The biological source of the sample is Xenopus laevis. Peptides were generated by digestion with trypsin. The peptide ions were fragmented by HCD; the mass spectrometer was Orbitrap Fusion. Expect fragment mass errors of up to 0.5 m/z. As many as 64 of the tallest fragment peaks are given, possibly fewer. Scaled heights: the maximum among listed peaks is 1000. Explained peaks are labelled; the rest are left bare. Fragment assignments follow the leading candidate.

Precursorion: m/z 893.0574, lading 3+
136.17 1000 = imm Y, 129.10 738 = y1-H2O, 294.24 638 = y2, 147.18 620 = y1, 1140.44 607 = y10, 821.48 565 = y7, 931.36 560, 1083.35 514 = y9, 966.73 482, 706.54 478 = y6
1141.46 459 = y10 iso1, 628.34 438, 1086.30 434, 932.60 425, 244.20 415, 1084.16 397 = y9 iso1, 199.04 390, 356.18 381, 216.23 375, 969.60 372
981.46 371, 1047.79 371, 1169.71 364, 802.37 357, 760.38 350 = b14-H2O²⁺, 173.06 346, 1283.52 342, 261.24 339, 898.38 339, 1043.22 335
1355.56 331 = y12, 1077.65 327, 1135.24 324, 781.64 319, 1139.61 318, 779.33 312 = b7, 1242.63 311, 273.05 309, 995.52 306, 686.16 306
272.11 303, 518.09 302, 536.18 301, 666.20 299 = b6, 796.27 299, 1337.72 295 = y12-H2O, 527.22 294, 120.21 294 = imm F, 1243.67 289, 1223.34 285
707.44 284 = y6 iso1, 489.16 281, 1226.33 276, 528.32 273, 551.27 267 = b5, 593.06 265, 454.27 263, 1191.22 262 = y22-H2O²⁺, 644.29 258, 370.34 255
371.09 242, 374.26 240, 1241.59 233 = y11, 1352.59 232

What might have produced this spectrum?
YDSGQDLEEDGLNTGDFDANNIFK
Confidence: 0.99

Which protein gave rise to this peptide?
DnaJ homolog subfamily C member 7 (dnajc7.L, A0A1L8ERN9), residues 446 to 469.

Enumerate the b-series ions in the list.
b5, b6 and b7.

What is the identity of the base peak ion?
The peak at m/z 136.17 is the ion imm Y, which here means the immonium ion of tyrosine.

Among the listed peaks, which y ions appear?
y1, y2, y6, y7, y9, y10, y11 and y12.